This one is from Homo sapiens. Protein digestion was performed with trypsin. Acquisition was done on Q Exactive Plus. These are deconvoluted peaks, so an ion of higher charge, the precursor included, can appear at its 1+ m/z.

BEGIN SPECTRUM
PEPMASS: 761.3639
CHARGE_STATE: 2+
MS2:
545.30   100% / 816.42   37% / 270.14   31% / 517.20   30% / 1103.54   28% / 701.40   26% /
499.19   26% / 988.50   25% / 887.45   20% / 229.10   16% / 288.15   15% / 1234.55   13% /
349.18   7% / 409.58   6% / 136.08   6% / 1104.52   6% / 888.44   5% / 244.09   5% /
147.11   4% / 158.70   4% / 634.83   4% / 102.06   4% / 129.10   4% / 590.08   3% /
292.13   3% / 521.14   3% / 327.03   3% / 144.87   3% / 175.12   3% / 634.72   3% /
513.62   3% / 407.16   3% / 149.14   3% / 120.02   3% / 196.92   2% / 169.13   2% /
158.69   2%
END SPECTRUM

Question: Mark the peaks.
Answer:
y1 +R	175.12
y3 +SS	349.18
y5 +PV	545.30
y7 +GV	701.40
y8 +D	816.42
y9 +A	887.45
y10 +T	988.50
y11 +D	1103.54
b3 +SSL	288.15
b3-H2O	270.14
int(ADG)	244.09

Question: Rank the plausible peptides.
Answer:
1. SSLMDTADGVPVSSR - confident, 99%